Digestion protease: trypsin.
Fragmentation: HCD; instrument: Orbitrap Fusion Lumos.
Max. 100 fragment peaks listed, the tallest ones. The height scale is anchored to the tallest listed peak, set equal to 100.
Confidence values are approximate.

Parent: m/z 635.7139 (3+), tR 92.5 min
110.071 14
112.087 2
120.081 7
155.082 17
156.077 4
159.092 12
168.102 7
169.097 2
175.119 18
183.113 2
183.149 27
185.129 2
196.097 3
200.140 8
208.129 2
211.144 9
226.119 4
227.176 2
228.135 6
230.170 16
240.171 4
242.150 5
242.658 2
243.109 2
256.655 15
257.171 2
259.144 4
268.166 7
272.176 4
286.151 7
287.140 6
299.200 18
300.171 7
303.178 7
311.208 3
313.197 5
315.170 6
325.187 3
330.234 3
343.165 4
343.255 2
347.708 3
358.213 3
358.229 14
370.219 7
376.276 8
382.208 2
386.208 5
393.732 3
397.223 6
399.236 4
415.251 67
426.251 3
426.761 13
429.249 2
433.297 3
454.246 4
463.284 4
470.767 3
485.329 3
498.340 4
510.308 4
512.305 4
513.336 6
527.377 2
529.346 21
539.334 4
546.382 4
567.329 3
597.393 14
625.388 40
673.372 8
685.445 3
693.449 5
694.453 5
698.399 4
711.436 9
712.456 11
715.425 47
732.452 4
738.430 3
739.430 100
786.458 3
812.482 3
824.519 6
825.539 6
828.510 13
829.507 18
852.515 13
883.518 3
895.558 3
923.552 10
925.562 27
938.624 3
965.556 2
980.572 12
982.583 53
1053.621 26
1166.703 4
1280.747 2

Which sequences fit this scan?
[TMT6plex]-QGPINLAGPIWLLQR
Assignment confidence: 99%

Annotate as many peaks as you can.
112.087 R-NH3 immonium | 155.082 int. GP | 159.092 W immonium | 175.119 y_1 | 183.149 int. PI-CO | 185.129 int. LA | 200.140 int. IN-CO | 211.144 int. PI | 226.119 int. AGP | 227.176 int. LL | 228.135 int. IN | 230.170 whole tag | 242.150 int. LQ | 268.166 int. GPI | 272.176 int. IW-CO | 286.151 y_2-NH3 | 300.171 int. IW | 303.178 y_2 | 325.187 int. PIN | 330.234 a_1 | 358.213 y_5++ | 358.229 b_1 | 382.208 int. GPIN | 397.223 int. PIW | 399.236 y_3-NH3 | 415.251 b_2 | 454.246 int. GPIW | 463.284 y_7++ | 510.308 int. PIWL | 512.305 b_3 | 529.346 y_4 | 597.393 a_4 | 625.388 b_4 | 698.399 y_5-NH3 | 711.436 a_5 | 715.425 y_5 | 739.430 b_5 | 824.519 a_6 | 828.510 y_6 | 852.515 b_6 | 895.558 a_7 | 923.552 b_7 | 925.562 y_7 | 965.556 y_8-NH3 | 980.572 b_8 | 982.583 y_8 | 1053.621 y_9 | 1166.703 y_10 | 1280.747 y_11